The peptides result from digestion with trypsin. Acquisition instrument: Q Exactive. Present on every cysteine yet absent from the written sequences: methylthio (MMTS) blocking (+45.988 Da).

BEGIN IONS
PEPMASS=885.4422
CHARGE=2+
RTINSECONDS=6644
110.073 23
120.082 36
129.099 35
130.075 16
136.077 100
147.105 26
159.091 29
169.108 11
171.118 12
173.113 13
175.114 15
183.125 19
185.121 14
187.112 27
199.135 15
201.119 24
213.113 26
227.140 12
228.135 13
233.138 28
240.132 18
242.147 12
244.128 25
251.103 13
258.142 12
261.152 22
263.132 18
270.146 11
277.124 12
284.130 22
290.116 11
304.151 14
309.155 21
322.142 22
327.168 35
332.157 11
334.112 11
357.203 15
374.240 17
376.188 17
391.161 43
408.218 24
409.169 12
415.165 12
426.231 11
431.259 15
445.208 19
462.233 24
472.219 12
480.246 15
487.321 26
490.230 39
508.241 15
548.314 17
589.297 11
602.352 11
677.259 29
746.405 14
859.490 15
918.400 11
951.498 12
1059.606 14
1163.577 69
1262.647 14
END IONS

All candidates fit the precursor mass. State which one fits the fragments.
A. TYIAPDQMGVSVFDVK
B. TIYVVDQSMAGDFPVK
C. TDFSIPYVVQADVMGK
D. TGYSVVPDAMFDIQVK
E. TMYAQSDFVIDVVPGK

Result: D, TGYSVVPDAMFDIQVK.

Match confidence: 0.99
Labelled peaks:
m/z 120.082: immonium F
m/z 136.077: immonium Y
m/z 322.142: b3
m/z 374.240: y3
m/z 376.188: FDI internal
m/z 391.161: b4-H2O
m/z 409.169: b4
m/z 415.165: PDAM internal
m/z 480.246: a5
m/z 487.321: y4
m/z 490.230: b5-H2O
m/z 508.241: b5
m/z 589.297: b6-H2O
m/z 602.352: y5
m/z 677.259: PDAMFD internal
m/z 951.498: y8
m/z 1163.577: y10
m/z 1262.647: y11